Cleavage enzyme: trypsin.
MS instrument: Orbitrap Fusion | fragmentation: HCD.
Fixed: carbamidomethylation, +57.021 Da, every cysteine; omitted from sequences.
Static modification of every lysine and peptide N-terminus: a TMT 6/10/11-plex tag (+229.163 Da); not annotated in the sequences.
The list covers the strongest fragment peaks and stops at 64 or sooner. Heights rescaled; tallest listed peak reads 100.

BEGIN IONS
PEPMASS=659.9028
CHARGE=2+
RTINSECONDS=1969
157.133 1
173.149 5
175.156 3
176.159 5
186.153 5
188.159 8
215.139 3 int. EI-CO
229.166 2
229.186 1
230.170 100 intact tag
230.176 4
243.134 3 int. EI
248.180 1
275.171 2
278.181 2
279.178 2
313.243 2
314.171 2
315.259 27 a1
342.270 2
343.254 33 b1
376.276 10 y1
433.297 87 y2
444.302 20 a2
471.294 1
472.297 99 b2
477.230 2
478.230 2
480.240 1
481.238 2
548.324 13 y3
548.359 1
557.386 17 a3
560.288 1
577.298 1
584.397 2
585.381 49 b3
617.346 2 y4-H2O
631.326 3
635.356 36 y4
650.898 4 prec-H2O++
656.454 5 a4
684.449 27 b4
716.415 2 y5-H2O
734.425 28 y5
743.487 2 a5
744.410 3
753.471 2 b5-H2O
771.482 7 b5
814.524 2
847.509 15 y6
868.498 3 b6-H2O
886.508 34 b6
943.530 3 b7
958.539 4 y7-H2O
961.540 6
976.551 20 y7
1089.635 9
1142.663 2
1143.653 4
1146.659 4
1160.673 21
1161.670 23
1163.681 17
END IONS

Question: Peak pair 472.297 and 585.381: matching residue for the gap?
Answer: The spacing of 113.084 matches leucine or isoleucine (L/I), whose residue mass is 113.084.

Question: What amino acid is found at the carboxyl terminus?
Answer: Lysine (K).

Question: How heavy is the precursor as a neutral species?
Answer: Applying (m/z − 1.00728) × 2 yields 1317.791 Da.

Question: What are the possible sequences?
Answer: {"LEIVSDGK": "99%"}

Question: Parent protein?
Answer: Glutamate receptor 1 (Gria1, P19490), residues 456 to 463.

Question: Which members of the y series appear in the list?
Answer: y1, y2, y3, y4, y5, y6 and y7.